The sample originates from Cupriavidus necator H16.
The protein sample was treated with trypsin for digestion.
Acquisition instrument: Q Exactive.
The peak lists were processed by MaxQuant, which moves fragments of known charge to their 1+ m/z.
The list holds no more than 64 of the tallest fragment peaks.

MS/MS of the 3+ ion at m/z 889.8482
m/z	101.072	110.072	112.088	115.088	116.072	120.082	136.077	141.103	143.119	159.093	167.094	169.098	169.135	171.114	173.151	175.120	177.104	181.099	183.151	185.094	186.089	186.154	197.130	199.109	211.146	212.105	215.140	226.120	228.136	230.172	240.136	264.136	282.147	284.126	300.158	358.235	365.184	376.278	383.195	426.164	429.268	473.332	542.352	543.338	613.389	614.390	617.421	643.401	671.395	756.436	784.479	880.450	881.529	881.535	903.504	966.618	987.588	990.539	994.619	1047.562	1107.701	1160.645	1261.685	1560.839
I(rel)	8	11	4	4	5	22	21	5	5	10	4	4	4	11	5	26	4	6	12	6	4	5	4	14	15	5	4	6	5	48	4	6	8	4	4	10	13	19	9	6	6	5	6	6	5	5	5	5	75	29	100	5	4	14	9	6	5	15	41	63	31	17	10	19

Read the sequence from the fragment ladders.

Given a precursor m/z of 889.8482 and a charge of 3+, the neutral mass equals 2666.523 Da.

Beginning at water plus a proton (19.018), read the y ions from the C-terminus:
y1 175.120: +156.102 = R
y? 756.436: +581.316 = an open gap
y? 903.504: +147.068 = F
y? 990.539: +87.035 = S
y? 1047.562: +57.023 = G
y? 1160.645: +113.083 = L/I
y? 1261.685: +101.040 = T
y? 1560.839: +299.154 = perhaps L/I + W (order unknown)
MH+ - last y ion: 1106.69 = an open gap

b-ion series, N-terminus onward, starting at 1.007 (a proton):
b1 358.235: +357.228 = Q with the terminal +229.16
b2 429.268: +71.033 = A
b3 542.352: +113.084 = L/I
b4 671.395: +129.043 = a mass that would fit E
b5 784.479: +113.084 = L/I
b6 881.529: +97.050 = P
b7 994.619: +113.090 = L/I
b8 1107.701: +113.082 = L/I

These singly charged ions give only part of the sequence: [TMT6plex]-QAL[gap 129.043]LPLL[gap 299.154]TLGSF[gap 581.316]R. I and L are not distinguished.

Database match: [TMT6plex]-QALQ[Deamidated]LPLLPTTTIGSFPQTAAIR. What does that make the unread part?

Gap 129.043 -> Q[Deamidated] (129.043)
Gap 299.154 -> PTT (299.148)
Gap 581.316 -> PQTAAI (581.317)
Its calculated mass is 2666.521 Da, and the precursor gives 2666.523.

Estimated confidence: 98%
Peak labels:
101.072 → immonium Q
112.088 → immonium R-NH3
120.082 → immonium F
143.119 → internal IG-CO
171.114 → internal IG
175.120 → y1
181.099 → internal PT-H2O
183.151 → internal LP-CO
197.130 → internal TI-H2O
199.109 → internal PT
211.146 → internal LP
215.140 → internal TI
226.120 → internal PQ
230.172 → whole tag
282.147 → internal PTT-H2O
300.158 → internal PTT
358.235 → b1
429.268 → b2
542.352 → b3
643.401 → a4
671.395 → b4
756.436 → y7
784.479 → b5
881.529 → b6
903.504 → y8
966.618 → a7
990.539 → y9
994.619 → b7
1047.562 → y10
1107.701 → b8
1160.645 → y11
1261.685 → y12
1560.839 → y15